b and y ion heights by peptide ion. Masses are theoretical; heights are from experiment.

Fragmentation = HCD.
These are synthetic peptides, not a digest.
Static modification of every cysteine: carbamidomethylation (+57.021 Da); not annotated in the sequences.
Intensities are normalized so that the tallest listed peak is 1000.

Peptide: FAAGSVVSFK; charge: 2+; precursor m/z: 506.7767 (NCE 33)
147.113, 60 (y1)
219.113, 740 (b2)
290.150, 60 (b3)
294.181, 90 (y2)
381.213, 290 (y3)
480.282, 180 (y4)
579.350, 60 (y5)
666.382, 100 (y6)
723.404, 380 (y7)
794.441, 1000 (y8)
865.478, 300 (y9)

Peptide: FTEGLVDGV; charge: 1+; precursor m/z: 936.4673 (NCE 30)
175.108, 173 (y2)
249.123, 735 (b2)
290.135, 275 (y3)
378.166, 204 (b3)
389.203, 92 (y4)
435.187, 1000 (b4)
548.271, 694 (b5)
647.340, 224 (b6)
819.388, 122 (b8)

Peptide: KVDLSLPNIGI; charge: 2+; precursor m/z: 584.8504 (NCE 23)
132.102, 160 (y1)
189.123, 740 (y2)
228.171, 20 (b2)
302.207, 200 (y3)
343.198, 30 (b3)
377.229, 50 (b7²⁺)
416.250, 30 (y4)
434.250, 250 (b8²⁺)
456.282, 150 (b4)
490.792, 410 (b9²⁺)
513.303, 1000 (y5)
519.303, 420 (b10²⁺)
543.314, 140 (b5)
626.387, 130 (y6)
656.398, 970 (b6)
713.419, 50 (y7)
753.451, 40 (b7)
826.503, 10 (y8)
867.493, 1000 (b8)
980.578, 670 (b9)
1037.599, 240 (b10)

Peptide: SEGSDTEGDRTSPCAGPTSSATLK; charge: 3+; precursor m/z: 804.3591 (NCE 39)
147.113, 420 (y1)
217.082, 1000 (b2)
260.197, 300 (y2)
274.103, 280 (b3)
361.135, 90 (b4)
361.245, 250 (y3)
402.727, 80 (y8²⁺)
432.282, 130 (y4)
476.162, 20 (b5)
519.314, 120 (y5)
595.298, 20 (y12²⁺)
606.346, 160 (y6)
707.393, 100 (y7)
767.388, 20 (y15²⁺)
804.446, 240 (y8)
853.412, 50 (y17²⁺)
861.468, 220 (y9)
903.366, 50 (b18²⁺)
917.934, 20 (y18²⁺)
932.505, 120 (y10)
968.457, 20 (y19²⁺)
990.398, 20 (b20²⁺)
1034.402, 20 (b10)
1076.440, 40 (b22²⁺)
1092.535, 50 (y11)
1135.450, 30 (b11)
1189.588, 60 (y12)
1222.482, 30 (b12)

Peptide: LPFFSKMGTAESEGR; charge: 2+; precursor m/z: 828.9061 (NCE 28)
175.119, 30 (y1)
211.144, 180 (b2)
232.140, 110 (y2)
358.213, 190 (b3)
448.215, 150 (y4)
505.281, 130 (b4)
533.253, 30 (y10²⁺)
576.769, 70 (y11²⁺)
577.258, 90 (y5)
592.313, 90 (b5)
648.295, 110 (y6)
650.304, 190 (y12²⁺)
720.408, 170 (b6)
723.838, 240 (y13²⁺)
749.342, 110 (y7)
772.364, 1000 (y14²⁺)
806.364, 590 (y8)
851.448, 190 (b7)
908.470, 20 (b8)
937.404, 620 (y9)
1065.499, 220 (y10)
1152.531, 350 (y11)
1209.597, 30 (b11)
1299.600, 210 (y12)
1425.672, 30 (b13)
1446.668, 150 (y13)

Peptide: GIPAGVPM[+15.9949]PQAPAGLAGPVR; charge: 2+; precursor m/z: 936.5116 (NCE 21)
175.119, 20 (y1)
339.203, 10 (b4)
396.224, 30 (b5)
428.262, 20 (y4)
495.293, 440 (b6)
499.299, 10 (y5)
567.325, 10 (y12²⁺)
689.369, 710 (y14²⁺)
738.903, 40 (y15²⁺)
739.381, 70 (b8)
767.414, 40 (y16²⁺)
837.494, 60 (y9)
851.459, 1000 (y18²⁺)
908.531, 30 (y10)
1035.529, 40 (b11)
1133.643, 110 (y12)
1377.731, 520 (y14)
1444.762, 20 (b16)
1533.821, 20 (y16)